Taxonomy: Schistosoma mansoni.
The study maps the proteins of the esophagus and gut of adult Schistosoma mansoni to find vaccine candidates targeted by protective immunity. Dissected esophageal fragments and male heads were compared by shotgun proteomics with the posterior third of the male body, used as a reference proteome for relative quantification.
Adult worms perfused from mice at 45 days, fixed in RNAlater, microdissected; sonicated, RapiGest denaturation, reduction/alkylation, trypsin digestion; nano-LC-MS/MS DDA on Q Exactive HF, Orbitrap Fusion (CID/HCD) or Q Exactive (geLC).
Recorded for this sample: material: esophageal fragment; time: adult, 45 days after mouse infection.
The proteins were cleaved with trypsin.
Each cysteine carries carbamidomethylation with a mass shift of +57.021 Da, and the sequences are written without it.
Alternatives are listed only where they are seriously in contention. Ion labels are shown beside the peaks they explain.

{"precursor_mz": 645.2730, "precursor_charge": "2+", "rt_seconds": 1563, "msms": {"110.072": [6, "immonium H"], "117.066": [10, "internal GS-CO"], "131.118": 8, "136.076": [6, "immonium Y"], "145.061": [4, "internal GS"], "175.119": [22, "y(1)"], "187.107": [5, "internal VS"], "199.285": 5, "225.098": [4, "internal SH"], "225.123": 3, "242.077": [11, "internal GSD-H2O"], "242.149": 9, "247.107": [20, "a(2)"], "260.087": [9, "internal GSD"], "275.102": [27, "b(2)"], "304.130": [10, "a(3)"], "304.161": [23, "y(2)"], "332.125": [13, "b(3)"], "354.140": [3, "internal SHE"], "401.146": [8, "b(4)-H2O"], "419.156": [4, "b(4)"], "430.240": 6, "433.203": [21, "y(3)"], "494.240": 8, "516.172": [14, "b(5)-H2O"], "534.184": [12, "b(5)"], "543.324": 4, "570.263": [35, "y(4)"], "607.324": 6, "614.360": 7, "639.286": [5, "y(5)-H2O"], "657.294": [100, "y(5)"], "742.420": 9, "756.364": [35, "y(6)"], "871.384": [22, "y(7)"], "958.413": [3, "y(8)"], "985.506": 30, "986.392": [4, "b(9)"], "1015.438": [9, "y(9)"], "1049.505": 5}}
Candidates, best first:
* [-17.0265]-QYGSDVSHEER - 0.99
Mods: cyclisation to pyroglutamate on the N-terminus
Formula: C53H76N16O22
Matched intensity: 82%
From protein: Dynein light chain (A0A3Q0KUT2)
Taxon: Schistosoma mansoni
Observed mass: 1288.531 Da
Residues whose order the peaks leave open: Q1-Y2